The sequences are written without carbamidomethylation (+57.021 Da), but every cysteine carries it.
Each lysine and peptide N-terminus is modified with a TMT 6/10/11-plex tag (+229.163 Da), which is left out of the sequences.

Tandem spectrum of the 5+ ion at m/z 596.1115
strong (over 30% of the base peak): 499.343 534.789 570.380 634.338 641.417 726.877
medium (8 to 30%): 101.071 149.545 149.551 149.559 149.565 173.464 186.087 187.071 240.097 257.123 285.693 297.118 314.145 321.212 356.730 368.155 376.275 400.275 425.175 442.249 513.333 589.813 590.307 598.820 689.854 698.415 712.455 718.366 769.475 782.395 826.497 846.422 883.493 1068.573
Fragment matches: 570.380 [b4]; 641.417 [b5]; 499.343 [b3]; 726.877 [y12^2]; 534.789 [y8^2]; 634.338 [y10^2]; 513.333 [y2]; 590.307 [y9-NH3^2]; 712.455 [b6]; 186.087 [int. GQ]; 883.493 [y6]; 400.275 [b2]; 376.275 [y1]; 698.415 [y4]; 1068.573 [y8]; 782.395 [y13-NH3^2]; 598.820 [y9^2]; 442.249 [y6^2]; 257.123 [int. QQ]; 101.071 [immonium Q]; 689.854 [y11-NH3^2]; 718.366 [y12-NH3^2]; 846.422 [y14-NH3^2]; 826.497 [b8]; 769.475 [b7]; 314.145 [int. GQQ]; 187.071 [int. GE]
Suggested sequence: AVVAAAGGEGQQQQGQAQGQGQGQHK
ID confidence: high
Theoretical neutral mass: 2975.5327 Da; Precursor mass error: -3.9 ppm; Share of listed intensity explained: 81%; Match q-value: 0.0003; Protein match: RRM domain-containing protein (CTHT_0002050, G0RZ83); Location: 716-741

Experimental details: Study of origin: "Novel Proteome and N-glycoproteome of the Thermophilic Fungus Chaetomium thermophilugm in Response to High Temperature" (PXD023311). The sample is from Thermochaetoides thermophila. Sample conditions: strain: CGMCC 3.17990; material: mycelium; medium: CCM medium; time: 3 days growth; temperature: 30, 50 and 55 °C mixed in one TMT set; fraction: 1. Proteolysis: trypsin. Which instrument and fragmentation? Q Exactive Plus and HCD.